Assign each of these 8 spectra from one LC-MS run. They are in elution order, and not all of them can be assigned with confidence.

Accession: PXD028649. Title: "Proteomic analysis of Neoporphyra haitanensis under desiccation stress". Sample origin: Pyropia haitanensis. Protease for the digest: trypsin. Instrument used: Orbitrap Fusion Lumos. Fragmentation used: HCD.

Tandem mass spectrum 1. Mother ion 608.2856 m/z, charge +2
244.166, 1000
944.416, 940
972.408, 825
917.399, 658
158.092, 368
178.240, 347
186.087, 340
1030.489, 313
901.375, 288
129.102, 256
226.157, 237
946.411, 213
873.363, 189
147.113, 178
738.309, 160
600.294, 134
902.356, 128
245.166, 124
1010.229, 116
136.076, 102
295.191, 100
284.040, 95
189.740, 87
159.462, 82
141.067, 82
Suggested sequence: NAISNDTYAPK with a sodium ion in place of a proton (+21.982 Da); the site is not settled [0.90]
Ion assignments:
244.166, 1000 [y2]
944.416, 940 [a9]
972.408, 825 [b9]
917.399, 658 [y8]
158.092, 368 [a2]
178.240, 347 [?]
186.087, 340 [b2]
1030.489, 313 [y9]
901.375, 288 [b8]
129.102, 256 [y1-H2O]
226.157, 237 [y2-H2O]
946.411, 213 [?]
873.363, 189 [?]
147.113, 178 [y1]
738.309, 160 [b7]
600.294, 134 [?]
902.356, 128 [?]
245.166, 124 [?]
1010.229, 116 [?]
136.076, 102 [immonium Y]
295.191, 100 [?]
284.040, 95 [?]
189.740, 87 [?]
159.462, 82 [?]
141.067, 82 [?]

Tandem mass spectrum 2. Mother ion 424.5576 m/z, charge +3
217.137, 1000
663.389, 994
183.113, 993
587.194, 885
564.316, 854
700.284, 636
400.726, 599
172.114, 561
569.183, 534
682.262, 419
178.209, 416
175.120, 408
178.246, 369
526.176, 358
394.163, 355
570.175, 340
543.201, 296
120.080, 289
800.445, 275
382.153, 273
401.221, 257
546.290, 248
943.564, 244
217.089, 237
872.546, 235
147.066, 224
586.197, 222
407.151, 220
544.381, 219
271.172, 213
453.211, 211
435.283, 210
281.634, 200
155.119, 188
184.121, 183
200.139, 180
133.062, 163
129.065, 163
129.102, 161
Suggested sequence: QVDGAHVEFLR via the M+1 peak [0.85]
Ion assignments:
217.137, 1000 [?]
663.389, 994 [y5]
183.113, 993 [?]
587.194, 885 [?]
564.316, 854 [y4]
700.284, 636 [?]
400.726, 599 [y6++]
172.114, 561 [?]
569.183, 534 [?]
682.262, 419 [?]
178.209, 416 [?]
175.120, 408 [y1]
178.246, 369 [?]
526.176, 358 [?]
394.163, 355 [?]
570.175, 340 [?]
543.201, 296 [?]
120.080, 289 [immonium F]
800.445, 275 [y6]
382.153, 273 [?]
401.221, 257 [?]
546.290, 248 [?]
943.564, 244 [?]
217.089, 237 [?]
872.546, 235 [?]
147.066, 224 [?]
586.197, 222 [?]
407.151, 220 [?]
544.381, 219 [?]
271.172, 213 [?]
453.211, 211 [b5-H2O]
435.283, 210 [?]
281.634, 200 [?]
155.119, 188 [?]
184.121, 183 [?]
200.139, 180 [a2]
133.062, 163 [?]
129.065, 163 [?]
129.102, 161 [?]

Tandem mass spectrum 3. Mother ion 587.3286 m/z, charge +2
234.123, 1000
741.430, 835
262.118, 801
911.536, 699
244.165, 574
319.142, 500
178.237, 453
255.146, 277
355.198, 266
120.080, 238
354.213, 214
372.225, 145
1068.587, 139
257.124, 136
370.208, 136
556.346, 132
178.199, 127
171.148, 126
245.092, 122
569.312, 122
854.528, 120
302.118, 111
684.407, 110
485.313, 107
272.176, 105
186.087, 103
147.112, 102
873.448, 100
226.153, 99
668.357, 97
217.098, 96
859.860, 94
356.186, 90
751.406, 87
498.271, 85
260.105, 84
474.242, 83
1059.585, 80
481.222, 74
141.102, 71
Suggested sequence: NFGIGQAIQPK via the M+1 peak [0.99]
Ion assignments:
234.123, 1000 [a2]
741.430, 835 [y7]
262.118, 801 [b2]
911.536, 699 [y9]
244.165, 574 [y2]
319.142, 500 [b3]
178.237, 453 [?]
255.146, 277 [?]
355.198, 266 [y3-NH3]
120.080, 238 [immonium F]
354.213, 214 [y3-H2O]
372.225, 145 [y3]
1068.587, 139 [?]
257.124, 136 [internal-GQA]
370.208, 136 [internal-IGQA]
556.346, 132 [y5]
178.199, 127 [?]
171.148, 126 [?]
245.092, 122 [b2-NH3]
569.312, 122 [?]
854.528, 120 [?]
302.118, 111 [b3-NH3]
684.407, 110 [y6]
485.313, 107 [y4]
272.176, 105 [?]
186.087, 103 [internal-GQ]
147.112, 102 [y1]
873.448, 100 [?]
226.153, 99 [?]
668.357, 97 [?]
217.098, 96 [?]
859.860, 94 [?]
356.186, 90 [?]
751.406, 87 [?]
498.271, 85 [?]
260.105, 84 [?]
474.242, 83 [?]
1059.585, 80 [?]
481.222, 74 [?]
141.102, 71 [?]

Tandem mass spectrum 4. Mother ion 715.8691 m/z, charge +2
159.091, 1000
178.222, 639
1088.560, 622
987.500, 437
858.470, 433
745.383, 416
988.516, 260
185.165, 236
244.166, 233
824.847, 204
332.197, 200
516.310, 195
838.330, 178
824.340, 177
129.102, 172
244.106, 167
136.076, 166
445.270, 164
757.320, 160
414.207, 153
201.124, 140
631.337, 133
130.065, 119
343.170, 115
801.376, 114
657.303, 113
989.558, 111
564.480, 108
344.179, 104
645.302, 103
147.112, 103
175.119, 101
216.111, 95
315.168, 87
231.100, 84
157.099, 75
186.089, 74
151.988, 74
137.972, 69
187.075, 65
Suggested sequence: VGWTELNN[+0.9840]ALNAK [0.90]; alternatively VGWTELN[+0.9840]NALNAK [0.05]
Ion assignments for the leading candidate:
159.091, 1000 [immonium W]
178.222, 639 [?]
1088.560, 622 [y10]
987.500, 437 [y9]
858.470, 433 [y8]
745.383, 416 [y7]
988.516, 260 [?]
185.165, 236 [?]
244.166, 233 [?]
824.847, 204 [?]
332.197, 200 [y3]
516.310, 195 [y5]
838.330, 178 [?]
824.340, 177 [?]
129.102, 172 [a2]
244.106, 167 [internal-GW]
136.076, 166 [?]
445.270, 164 [y4]
757.320, 160 [?]
414.207, 153 [?]
201.124, 140 [y2-NH3]
631.337, 133 [y6]
130.065, 119 [?]
343.170, 115 [b3]
801.376, 114 [?]
657.303, 113 [?]
989.558, 111 [?]
564.480, 108 [?]
344.179, 104 [internal-TEL]
645.302, 103 [?]
147.112, 103 [y1]
175.119, 101 [?]
216.111, 95 [internal-GW-CO]
315.168, 87 [y3-NH3]
231.100, 84 [?]
157.099, 75 [b2]
186.089, 74 [internal-NA]
151.988, 74 [?]
137.972, 69 [?]
187.075, 65 [?]

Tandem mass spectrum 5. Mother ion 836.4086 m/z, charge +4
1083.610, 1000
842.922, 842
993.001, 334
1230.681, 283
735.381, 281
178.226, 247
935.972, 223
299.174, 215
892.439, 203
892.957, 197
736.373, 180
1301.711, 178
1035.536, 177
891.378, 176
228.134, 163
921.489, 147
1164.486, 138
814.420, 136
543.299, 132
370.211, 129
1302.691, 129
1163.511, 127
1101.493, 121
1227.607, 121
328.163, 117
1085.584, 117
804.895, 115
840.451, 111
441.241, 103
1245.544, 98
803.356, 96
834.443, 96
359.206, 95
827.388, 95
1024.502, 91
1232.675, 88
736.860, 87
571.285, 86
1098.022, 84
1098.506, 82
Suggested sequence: AAEYM[+15.9949]THAPLGSLNSVGGVATEINSVNYVSPR, carrying a sodium ion in place of a proton (+21.982 Da) at an undetermined site [0.90]
Ion assignments:
1083.610, 1000 [?]
842.922, 842 [y16++]
993.001, 334 [y19++]
1230.681, 283 [?]
735.381, 281 [y6]
178.226, 247 [?]
935.972, 223 [y18++]
299.174, 215 [?]
892.439, 203 [y17++]
892.957, 197 [?]
736.373, 180 [y13++]
1301.711, 178 [?]
1035.536, 177 [y9]
891.378, 176 [b8]
228.134, 163 [internal-LN]
921.489, 147 [y8]
1164.486, 138 [?]
814.420, 136 [y15++]
543.299, 132 [?]
370.211, 129 [?]
1302.691, 129 [?]
1163.511, 127 [?]
1101.493, 121 [b10]
1227.607, 121 [?]
328.163, 117 [?]
1085.584, 117 [?]
804.895, 115 [?]
840.451, 111 [?]
441.241, 103 [y4-NH3]
1245.544, 98 [b12]
803.356, 96 [?]
834.443, 96 [y7]
359.206, 95 [y3]
827.388, 95 [?]
1024.502, 91 [y29+++]
1232.675, 88 [?]
736.860, 87 [b14++]
571.285, 86 [?]
1098.022, 84 [b22++]
1098.506, 82 [?]

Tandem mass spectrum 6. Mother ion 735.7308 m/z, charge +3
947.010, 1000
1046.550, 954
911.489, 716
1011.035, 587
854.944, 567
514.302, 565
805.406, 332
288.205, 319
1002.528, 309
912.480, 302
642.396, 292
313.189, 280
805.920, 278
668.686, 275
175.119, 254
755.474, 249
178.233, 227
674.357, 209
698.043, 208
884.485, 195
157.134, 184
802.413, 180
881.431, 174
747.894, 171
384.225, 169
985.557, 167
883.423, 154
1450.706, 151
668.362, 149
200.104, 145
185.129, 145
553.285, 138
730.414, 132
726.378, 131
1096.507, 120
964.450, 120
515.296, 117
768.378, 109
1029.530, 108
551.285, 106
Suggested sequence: IAQALVDLEASSTELKPELR plus a sodium ion in place of a proton (+21.982 Da), site not determined [0.90]
Ion assignments:
947.010, 1000 [y17++]
1046.550, 954 [b10]
911.489, 716 [y16++]
1011.035, 587 [y18++]
854.944, 567 [y15++]
514.302, 565 [y4]
805.406, 332 [y14++]
288.205, 319 [y2]
1002.528, 309 [y18-NH3++]
912.480, 302 [?]
642.396, 292 [y5]
313.189, 280 [b3]
805.920, 278 [?]
668.686, 275 [?]
175.119, 254 [y1]
755.474, 249 [y6]
178.233, 227 [?]
674.357, 209 [y18+++]
698.043, 208 [?]
884.485, 195 [?]
157.134, 184 [a2]
802.413, 180 [?]
881.431, 174 [?]
747.894, 171 [y13++]
384.225, 169 [b4]
985.557, 167 [y8]
883.423, 154 [?]
1450.706, 151 [b14]
668.362, 149 [?]
200.104, 145 [internal-AQ]
185.129, 145 [b2]
553.285, 138 [?]
730.414, 132 [?]
726.378, 131 [?]
1096.507, 120 [?]
964.450, 120 [?]
515.296, 117 [?]
768.378, 109 [?]
1029.530, 108 [b10-NH3]
551.285, 106 [?]

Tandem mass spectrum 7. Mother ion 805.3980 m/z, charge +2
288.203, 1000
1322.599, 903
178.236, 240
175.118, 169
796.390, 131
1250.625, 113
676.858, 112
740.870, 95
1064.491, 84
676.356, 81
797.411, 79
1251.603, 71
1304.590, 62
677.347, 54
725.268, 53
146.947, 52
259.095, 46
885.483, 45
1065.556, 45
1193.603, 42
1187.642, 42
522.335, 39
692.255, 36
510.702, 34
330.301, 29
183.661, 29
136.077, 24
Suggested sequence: unidentified

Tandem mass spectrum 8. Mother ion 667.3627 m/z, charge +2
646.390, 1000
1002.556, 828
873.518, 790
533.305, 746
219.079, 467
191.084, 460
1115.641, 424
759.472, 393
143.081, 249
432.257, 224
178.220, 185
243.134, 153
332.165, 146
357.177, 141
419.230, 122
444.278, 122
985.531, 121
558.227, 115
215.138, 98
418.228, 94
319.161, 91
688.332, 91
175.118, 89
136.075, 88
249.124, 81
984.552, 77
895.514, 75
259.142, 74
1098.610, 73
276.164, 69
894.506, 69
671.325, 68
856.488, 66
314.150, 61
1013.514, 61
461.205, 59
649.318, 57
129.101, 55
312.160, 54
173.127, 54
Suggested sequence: none found